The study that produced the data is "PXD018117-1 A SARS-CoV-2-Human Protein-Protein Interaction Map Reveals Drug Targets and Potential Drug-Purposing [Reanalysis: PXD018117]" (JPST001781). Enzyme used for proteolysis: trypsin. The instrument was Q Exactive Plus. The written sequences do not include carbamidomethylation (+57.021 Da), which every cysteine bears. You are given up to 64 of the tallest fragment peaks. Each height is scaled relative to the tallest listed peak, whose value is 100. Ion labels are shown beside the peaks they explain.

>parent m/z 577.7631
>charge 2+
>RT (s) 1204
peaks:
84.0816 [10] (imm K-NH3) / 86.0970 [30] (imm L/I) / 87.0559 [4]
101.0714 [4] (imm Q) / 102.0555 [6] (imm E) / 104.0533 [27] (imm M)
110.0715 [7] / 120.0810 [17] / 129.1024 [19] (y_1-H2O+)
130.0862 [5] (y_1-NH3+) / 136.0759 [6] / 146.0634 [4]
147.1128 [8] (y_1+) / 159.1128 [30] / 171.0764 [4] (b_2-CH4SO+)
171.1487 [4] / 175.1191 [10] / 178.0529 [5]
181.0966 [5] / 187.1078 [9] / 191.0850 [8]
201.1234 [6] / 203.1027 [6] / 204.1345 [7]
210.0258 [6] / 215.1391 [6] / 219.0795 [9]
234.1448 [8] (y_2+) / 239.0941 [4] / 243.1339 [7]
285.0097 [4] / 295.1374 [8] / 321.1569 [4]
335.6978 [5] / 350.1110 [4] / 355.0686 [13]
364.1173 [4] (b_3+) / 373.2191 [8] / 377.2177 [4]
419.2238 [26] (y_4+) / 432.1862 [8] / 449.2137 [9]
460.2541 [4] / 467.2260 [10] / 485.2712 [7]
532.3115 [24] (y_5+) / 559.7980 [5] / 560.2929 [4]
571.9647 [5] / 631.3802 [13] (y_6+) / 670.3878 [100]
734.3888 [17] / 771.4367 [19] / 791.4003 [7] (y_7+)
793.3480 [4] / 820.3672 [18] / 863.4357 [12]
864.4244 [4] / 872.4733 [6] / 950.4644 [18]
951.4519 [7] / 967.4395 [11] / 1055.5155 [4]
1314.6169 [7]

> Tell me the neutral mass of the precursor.
1153.512 Da, where the mass equals 2 times (m/z − 1.00728).

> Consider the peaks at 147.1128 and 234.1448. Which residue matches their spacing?
The spacing of 87.0320 matches serine (S), whose residue mass is 87.0320.

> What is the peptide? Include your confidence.
M[+15.9949]SECVLGQSK
P(correct): 99%

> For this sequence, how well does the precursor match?
The computed m/z is 577.7626; the error is therefore +0.8 ppm.